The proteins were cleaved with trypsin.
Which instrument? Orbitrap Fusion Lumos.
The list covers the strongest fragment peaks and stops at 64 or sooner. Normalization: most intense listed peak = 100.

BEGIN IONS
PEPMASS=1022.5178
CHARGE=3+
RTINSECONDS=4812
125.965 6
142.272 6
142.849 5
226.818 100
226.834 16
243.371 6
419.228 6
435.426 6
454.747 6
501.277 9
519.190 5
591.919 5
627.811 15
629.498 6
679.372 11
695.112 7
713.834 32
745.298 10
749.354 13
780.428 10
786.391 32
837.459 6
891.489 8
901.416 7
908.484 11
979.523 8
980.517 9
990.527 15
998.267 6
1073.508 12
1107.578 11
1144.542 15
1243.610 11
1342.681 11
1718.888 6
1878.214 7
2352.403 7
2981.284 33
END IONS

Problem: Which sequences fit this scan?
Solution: [TMTpro]-NM[Oxidation]ITGAAQM[Oxidation]DGAILVVAATDGPMPQTR
Estimated confidence: very strong
Close rivals: none

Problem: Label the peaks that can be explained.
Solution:
- y4, 501.277
- b3, 679.372
- b4, 780.428
- y7, 786.391
- b5, 837.459
- y8, 901.416
- b6, 908.484
- b7, 979.523
- y10, 1073.508
- b8, 1107.578
- y11, 1144.542
- y12, 1243.610
- y13, 1342.681